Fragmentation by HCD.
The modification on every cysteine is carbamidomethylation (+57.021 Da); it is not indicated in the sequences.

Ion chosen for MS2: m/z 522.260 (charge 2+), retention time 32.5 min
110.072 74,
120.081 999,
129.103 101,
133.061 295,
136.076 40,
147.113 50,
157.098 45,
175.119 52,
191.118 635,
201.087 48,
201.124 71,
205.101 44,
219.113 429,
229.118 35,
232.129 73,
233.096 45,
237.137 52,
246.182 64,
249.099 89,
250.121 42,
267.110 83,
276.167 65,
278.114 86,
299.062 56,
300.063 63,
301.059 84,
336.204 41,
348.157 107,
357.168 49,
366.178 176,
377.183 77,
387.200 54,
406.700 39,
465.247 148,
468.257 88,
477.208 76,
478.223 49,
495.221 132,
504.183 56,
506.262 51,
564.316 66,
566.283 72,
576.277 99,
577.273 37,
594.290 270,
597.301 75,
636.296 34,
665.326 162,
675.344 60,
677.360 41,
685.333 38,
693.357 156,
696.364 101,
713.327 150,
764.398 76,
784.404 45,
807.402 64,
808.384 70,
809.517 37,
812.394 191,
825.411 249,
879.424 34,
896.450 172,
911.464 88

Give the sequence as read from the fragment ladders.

Precursor record: m/z 522.260 | charge 2+ | neutral mass 1042.505 Da.

Series: y; read from: C-terminus; start: water plus a proton (19.018):
y1 133.061: +114.043 = N
y2 232.129: +99.068 = V
y4 468.257: +236.128 = maybe H + V; order not shown
y5 597.301: +129.044 = E
y6 696.364: +99.063 = V
y7 825.411: +129.047 = E
y8 896.450: +71.039 = A
Subtracting the last y ion from MH+: 147.06 = F

In the b series, reading runs from the N-terminus and begins at a proton (1.007):
b2 219.113: +218.106 = maybe A + F; order not shown
b3 348.157: +129.044 = E
b? 713.327: +365.170 = an unassigned stretch
b? 812.394: +99.067 = V
b? 911.464: +99.070 = V
Difference between MH+ less water and the last b ion: 114.04 = N

Given the precursor mass, the b ion at 713.327 and the y ion at 468.257 break bonds that are 137.06 apart: H

For the matched peptide, FAEVEHVVN, the calculated mass is 1042.508 Da.

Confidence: 99%
Interpreted peaks: 110.07 (imm H), 120.08 (imm F), 133.06 (y1), 191.12 (a2), 201.09 (int. AE), 201.12 (int. EV-CO), 219.11 (b2), 229.12 (int. EV), 232.13 (y2), 237.14 (int. HV), 249.10 (int. EH-H2O), 267.11 (int. EH), 336.20 (int. HVV), 348.16 (b3), 357.17 (b6²⁺), 366.18 (int. VEH), 406.70 (b7²⁺), 465.25 (int. VEHV), 468.26 (y4), 495.22 (int. EVEH), 597.30 (y5), 685.33 (a6), 696.36 (y6), 713.33 (b6), 784.40 (a7), 807.40 (y7-H2O), 808.38 (y7-NH3), 812.39 (b7), 825.41 (y7), 879.42 (y8-NH3), 896.45 (y8), 911.46 (b8)